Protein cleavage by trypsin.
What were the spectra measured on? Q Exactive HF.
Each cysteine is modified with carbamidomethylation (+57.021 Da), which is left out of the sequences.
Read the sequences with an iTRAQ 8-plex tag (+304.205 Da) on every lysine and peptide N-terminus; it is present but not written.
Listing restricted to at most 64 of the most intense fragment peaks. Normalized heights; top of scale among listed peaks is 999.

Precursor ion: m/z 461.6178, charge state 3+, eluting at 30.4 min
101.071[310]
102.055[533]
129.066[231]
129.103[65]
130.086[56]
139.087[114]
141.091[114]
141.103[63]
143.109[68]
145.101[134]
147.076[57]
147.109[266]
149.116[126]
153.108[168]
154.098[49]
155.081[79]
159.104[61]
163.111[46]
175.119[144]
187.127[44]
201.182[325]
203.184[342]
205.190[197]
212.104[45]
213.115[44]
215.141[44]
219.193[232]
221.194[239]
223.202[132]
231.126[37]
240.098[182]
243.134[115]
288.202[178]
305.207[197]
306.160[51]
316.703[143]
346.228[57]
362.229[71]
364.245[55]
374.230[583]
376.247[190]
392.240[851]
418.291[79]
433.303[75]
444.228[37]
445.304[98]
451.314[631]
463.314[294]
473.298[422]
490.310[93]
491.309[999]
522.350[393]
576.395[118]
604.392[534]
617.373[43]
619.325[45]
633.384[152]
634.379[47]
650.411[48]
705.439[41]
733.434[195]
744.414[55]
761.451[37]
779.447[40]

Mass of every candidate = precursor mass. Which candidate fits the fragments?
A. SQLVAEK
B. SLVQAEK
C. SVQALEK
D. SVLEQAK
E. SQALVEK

It's D: SVLEQAK. Ion matches (b and y): 3 for A, 4 for B, 3 for C, 8 for D and 2 for E.

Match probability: 0.99
Matched peaks:
| m/z | ion |
|---|---|
| 101.071 | imm. Q |
| 102.055 | imm. E |
| 243.134 | LE internal |
| 305.207 | whole tag |
| 364.245 | a(1) |
| 392.240 | b(1) |
| 433.303 | y(1)-H2O |
| 451.314 | y(1) |
| 463.314 | a(2) |
| 473.298 | b(2)-H2O |
| 491.309 | b(2) |
| 522.350 | y(2) |
| 576.395 | a(3) |
| 604.392 | b(3) |
| 633.384 | y(3)-NH3 |
| 650.411 | y(3) |
| 705.439 | a(4) |
| 733.434 | b(4) |
| 779.447 | y(4) |